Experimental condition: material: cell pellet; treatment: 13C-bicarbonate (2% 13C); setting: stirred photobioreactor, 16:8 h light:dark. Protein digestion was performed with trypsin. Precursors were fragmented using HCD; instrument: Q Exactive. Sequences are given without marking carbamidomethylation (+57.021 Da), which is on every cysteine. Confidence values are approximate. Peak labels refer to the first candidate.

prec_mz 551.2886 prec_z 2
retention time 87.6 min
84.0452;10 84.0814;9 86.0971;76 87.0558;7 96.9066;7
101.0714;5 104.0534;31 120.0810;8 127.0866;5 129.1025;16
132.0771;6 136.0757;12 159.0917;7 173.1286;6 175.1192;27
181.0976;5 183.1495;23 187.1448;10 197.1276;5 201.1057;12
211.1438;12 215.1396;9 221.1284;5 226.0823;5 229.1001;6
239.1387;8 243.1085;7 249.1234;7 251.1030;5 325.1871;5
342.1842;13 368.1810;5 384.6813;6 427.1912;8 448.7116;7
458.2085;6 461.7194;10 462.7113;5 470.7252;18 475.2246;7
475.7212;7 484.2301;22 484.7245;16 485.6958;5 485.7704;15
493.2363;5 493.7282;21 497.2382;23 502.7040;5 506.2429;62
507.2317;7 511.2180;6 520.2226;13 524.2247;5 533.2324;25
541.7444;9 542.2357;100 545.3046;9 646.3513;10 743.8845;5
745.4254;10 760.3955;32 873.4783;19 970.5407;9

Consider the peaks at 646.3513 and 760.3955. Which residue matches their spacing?
The separation is 114.0442, consistent with asparagine (N) at residue mass 114.0429.

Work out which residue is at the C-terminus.
Arginine [R].

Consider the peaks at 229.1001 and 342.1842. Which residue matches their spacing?
The gap comes to 113.0841. The residue that fits is leucine or isoleucine (L/I), residue mass 113.0841.

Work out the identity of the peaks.
175.1192 -> y1; 545.3046 -> y4; 646.3513 -> y5; 760.3955 -> y6; 873.4783 -> y7; 970.5407 -> y8; 485.7704 -> y8++; 229.1001 -> b2; 342.1842 -> b3; 201.1057 -> a2; 325.1871 -> int PLN; 84.0452 -> immonium E-H2O; 86.0971 -> immonium L/I; 87.0558 -> immonium N; 101.0714 -> immonium Q; 104.0534 -> immonium M

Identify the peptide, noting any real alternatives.
  MPLNTLQER, 0.99

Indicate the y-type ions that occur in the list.
y1, y4, y5, y6, y7 and y8.

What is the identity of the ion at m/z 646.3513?
At m/z 646.3513 the ion is y5, which denotes the last 5 residues (TLQER), charge 1+.

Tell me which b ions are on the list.
b2 and b3.